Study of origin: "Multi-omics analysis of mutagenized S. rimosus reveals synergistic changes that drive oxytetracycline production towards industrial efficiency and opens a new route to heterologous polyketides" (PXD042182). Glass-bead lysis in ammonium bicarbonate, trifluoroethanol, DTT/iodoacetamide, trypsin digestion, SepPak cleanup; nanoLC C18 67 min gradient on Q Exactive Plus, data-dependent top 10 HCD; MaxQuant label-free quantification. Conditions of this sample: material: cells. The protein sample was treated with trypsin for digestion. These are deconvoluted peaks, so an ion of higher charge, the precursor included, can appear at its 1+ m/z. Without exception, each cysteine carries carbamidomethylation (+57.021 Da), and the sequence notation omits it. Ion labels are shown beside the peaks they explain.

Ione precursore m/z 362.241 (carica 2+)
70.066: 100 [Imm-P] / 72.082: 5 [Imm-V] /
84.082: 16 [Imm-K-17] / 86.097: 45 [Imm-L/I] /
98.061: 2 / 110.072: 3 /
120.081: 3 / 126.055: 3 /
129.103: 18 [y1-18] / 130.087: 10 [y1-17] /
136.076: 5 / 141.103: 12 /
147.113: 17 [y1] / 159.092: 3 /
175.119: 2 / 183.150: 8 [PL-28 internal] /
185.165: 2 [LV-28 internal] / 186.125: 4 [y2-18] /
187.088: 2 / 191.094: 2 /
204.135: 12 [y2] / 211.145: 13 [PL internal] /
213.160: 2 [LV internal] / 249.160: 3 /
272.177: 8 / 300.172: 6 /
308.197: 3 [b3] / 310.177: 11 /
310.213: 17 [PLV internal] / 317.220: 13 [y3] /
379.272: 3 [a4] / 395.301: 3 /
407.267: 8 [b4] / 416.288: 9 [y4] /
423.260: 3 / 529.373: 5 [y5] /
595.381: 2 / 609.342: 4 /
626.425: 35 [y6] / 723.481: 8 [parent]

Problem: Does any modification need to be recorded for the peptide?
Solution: None to report.

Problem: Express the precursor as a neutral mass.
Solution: 722.467 Da, obtained as 2 × (m/z − 1.00728).

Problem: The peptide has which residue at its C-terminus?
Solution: Lysine, symbol K.

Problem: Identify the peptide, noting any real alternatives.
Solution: PPLVIGK
Posterior probability: 99%
Alternative assignments: -